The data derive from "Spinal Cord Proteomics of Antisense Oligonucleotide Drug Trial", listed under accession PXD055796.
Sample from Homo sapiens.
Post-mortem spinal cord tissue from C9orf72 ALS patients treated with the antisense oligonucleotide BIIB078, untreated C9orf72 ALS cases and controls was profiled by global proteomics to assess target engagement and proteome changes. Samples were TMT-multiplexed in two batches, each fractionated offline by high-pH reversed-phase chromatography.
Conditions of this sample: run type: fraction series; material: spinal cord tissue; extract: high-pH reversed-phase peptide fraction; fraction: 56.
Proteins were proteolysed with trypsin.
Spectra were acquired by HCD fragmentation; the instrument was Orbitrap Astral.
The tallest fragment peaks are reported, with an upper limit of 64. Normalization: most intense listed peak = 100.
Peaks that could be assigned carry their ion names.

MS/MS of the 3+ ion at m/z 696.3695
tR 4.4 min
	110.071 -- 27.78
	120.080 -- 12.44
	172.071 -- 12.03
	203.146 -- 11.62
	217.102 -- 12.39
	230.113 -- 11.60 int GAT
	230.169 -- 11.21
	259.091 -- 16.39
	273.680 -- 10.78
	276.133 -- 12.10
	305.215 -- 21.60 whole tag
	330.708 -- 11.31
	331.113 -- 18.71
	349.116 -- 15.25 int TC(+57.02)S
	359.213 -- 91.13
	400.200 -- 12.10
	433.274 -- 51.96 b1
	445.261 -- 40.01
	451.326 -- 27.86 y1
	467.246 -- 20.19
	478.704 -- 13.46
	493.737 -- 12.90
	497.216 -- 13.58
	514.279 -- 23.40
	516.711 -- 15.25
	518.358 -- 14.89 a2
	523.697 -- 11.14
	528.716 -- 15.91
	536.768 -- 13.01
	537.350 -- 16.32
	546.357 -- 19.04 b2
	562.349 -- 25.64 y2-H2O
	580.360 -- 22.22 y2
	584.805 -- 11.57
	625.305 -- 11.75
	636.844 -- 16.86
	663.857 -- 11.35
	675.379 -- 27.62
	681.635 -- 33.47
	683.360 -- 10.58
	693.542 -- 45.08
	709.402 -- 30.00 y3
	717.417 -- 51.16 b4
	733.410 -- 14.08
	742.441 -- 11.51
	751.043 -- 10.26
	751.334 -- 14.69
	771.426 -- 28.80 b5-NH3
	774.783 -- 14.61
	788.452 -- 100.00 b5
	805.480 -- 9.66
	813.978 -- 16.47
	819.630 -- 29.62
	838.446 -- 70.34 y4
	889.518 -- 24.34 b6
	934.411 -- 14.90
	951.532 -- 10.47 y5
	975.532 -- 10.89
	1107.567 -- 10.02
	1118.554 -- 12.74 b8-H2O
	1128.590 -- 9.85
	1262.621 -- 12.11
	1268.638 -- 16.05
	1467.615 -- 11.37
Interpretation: (+304.21)-QINGATC(+57.02)SIEEEK(+304.21)
Confidence: 0.99
PTMs: a TMTpro tag on the N-terminus, carbamidomethylation on C7 and a TMTpro tag on K13; Calculated monoisotopic mass: 2086.0862 Da; Error: +0.2 ppm; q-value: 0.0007; Protein match: FERM domain-containing protein 5 (FRMD5, Q7Z6J6)